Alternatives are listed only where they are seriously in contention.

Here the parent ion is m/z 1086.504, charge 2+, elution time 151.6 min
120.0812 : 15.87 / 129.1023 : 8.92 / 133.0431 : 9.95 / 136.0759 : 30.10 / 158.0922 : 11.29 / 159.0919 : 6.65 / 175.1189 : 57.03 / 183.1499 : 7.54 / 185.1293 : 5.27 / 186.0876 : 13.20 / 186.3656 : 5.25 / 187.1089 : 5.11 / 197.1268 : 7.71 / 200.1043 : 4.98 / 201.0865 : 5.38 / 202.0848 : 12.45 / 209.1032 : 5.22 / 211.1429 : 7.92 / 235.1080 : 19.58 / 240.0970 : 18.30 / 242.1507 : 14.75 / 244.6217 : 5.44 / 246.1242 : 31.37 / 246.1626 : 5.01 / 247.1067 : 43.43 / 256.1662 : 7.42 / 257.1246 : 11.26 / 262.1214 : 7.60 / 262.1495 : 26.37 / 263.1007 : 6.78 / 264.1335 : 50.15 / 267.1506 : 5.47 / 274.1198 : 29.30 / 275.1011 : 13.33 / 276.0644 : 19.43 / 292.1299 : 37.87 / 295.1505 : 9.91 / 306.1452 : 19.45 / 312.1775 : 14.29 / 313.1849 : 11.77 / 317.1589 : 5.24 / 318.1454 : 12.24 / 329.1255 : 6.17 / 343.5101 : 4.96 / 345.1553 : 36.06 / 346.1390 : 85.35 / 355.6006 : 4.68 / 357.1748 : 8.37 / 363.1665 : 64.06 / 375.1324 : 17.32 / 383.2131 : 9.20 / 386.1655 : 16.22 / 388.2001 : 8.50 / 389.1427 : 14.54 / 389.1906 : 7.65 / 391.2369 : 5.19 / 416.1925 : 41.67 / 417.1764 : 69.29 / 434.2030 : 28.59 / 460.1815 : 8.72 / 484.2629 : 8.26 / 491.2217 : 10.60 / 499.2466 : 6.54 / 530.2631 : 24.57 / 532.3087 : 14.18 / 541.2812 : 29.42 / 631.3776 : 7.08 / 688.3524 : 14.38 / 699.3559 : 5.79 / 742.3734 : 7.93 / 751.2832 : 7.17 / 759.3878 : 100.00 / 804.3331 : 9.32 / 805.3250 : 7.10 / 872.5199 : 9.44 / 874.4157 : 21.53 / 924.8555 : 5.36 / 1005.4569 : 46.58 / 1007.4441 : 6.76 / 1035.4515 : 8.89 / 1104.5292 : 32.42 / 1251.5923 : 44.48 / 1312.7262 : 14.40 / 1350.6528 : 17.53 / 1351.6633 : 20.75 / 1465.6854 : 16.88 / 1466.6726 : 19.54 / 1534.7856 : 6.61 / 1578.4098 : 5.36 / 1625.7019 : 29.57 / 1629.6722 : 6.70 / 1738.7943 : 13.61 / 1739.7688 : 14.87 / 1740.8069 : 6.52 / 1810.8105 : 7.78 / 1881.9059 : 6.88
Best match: QYAALC[+57.0215]DVFVMDAFGTAHR - 0.99
Elemental formula: C96H142N26O28S2
Intensity explained: 67%
Bonds covered: 17 of 18
From protein: Phosphoglycerate kinase (pgk, B4EUH8)
Position in protein: 128-146
Order not fixed by the main ion series: Q1-Y2
What each peak is:
120.0812 Imm-F
133.0431 Imm-C(cam)
136.0759 Imm-Y
158.0922 y1-NH3
175.1189 y1
185.1293 internal AL
209.1032 internal AH
235.1080 internal YA
256.1662 internal AAL
264.1335 a2
274.1198 b2-H2O
275.1011 b2-NH3
276.0644 internal C[+57.0215]D
292.1299 b2
295.1505 y2-NH3
306.1452 internal YAA
312.1775 y2
345.1553 b3-H2O
346.1390 b3-NH3
363.1665 b3
375.1324 internal C[+57.0215]DV
383.2131 y3
416.1925 b4-H2O
417.1764 b4-NH3
434.2030 b4
484.2629 y4
530.2631 b5-NH3
541.2812 y5
688.3524 y6
759.3878 y7
804.3331 b7-H2O
805.3250 b7-NH3
874.4157 y8
1005.4569 y9
1104.5292 y10
1251.5923 y11
1350.6528 y12
1351.6633 y12 M+1
1465.6854 y13
1625.7019 y14
1738.7943 y15

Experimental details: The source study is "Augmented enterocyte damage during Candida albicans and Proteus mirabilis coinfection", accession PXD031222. Species listed for the study: Candida albicans and Proteus mirabilis HI4320. Experimental condition: strain: HI4320; medium: KBM cell culture medium; treatment: none (unconditioned medium); time: 5 h. The proteins underwent trypsin digestion. Analysis was carried out on Q Exactive HF.